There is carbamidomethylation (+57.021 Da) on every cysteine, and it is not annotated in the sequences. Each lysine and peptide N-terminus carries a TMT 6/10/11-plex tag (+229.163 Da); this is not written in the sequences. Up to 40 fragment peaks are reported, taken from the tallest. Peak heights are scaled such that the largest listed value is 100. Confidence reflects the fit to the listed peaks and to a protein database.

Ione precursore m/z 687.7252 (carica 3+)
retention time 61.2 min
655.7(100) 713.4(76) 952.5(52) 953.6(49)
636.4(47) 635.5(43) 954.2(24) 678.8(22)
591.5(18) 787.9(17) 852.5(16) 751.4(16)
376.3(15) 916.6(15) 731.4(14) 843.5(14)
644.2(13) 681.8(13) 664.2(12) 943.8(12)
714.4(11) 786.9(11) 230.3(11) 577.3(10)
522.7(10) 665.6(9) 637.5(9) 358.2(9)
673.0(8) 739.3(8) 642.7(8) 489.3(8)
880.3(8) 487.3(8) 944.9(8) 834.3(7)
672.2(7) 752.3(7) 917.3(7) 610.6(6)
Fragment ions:
ion	m/z
y1 +K	376.3
y2 +I	489.3
y3 +F	636.4
y4 +D	751.4
y5 +E	880.3
y9^2+	787.9
y10^2+ +E	852.5
b1 +Q	358.2
b2 +E	487.3
b5^2+ +AEK	522.7
b6^2+ +H	591.5
b7^2+ +E	655.7
b8^2+ +D	713.4
b9^2+ +F	786.9
b10-H2O^2+	834.3
b10^2+ or y10-H2O^2+	843.5
precursor-H2O^3+	681.8
y3 M+1	637.5
Rank 1: QEAEKHEDFIK - 0.99
Mods: only the fixed ones
Calculated mass: 2060.1511 Da
Precursor error: +1.3 ppm
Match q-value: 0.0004
Order not shown by the fragments: A3-K5

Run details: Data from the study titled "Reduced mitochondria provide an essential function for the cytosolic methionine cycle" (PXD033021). This sample is of Paratrimastix pyriformis origin. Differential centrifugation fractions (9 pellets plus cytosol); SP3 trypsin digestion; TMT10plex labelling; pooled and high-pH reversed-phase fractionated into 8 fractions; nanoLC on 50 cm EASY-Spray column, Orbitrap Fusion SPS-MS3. Recorded for this sample: material: cells; tmt channels: differential centrifugation subcellular fractions (LOPIT). The proteins had been digested by trypsin. For these measurements the instrument was Orbitrap Fusion and fragmentation was done by CID. The fragment scans are low resolution (about ±0.5 m/z).